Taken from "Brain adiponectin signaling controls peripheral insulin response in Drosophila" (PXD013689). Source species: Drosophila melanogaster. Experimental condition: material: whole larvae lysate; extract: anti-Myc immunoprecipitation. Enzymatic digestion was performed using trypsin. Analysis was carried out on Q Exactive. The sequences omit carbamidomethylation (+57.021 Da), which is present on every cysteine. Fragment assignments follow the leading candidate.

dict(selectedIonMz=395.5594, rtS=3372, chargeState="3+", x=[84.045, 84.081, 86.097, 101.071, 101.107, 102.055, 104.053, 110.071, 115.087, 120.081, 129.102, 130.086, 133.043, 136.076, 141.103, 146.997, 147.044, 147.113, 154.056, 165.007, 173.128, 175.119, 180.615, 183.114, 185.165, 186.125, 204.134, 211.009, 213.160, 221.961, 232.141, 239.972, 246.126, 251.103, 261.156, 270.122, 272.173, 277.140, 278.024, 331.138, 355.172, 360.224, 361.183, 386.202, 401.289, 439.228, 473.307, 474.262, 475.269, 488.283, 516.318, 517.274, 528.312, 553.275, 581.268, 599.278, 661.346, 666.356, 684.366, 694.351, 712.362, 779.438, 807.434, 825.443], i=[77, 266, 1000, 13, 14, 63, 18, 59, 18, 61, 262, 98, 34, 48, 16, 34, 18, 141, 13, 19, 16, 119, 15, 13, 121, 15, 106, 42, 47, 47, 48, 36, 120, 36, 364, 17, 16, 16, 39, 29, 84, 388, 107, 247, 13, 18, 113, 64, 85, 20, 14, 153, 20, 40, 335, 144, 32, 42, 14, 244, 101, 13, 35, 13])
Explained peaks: y1 (147.113), y2 (204.134), y3 (261.156), y4 (360.224), y4 2+ (180.615), y5 (473.307), y10 2+ (528.312), b5 (599.278), b6 (712.362), b7 (825.443), y1-H2O (129.102), y1-NH3 (130.086), y2-H2O (186.125), b3-H2O (355.172), b5-H2O (581.268), b6-H2O (694.351), b7-H2O (807.434), a1 (102.055), a6 (684.366), internal IV-CO (185.165), internal IV (213.160), immonium E-H2O (84.045), immonium K-NH3 (84.081), immonium L/I (86.097), immonium K (101.107)
First choice: ESRPEIIVGGK
Conf.: very high, 99%
Other contenders: nothing close
PTMs: none
Molecular formula: C51H89N15O17
Monoisotopic mass: 1183.6561 Da
Precursor error: +0.2 ppm
Matched intensity: 70%
Protein: Casein kinase I isoform alpha (CkIalpha, P54367)
Location: 9-19
Organism: Drosophila melanogaster
Order taken from the database: S2-E5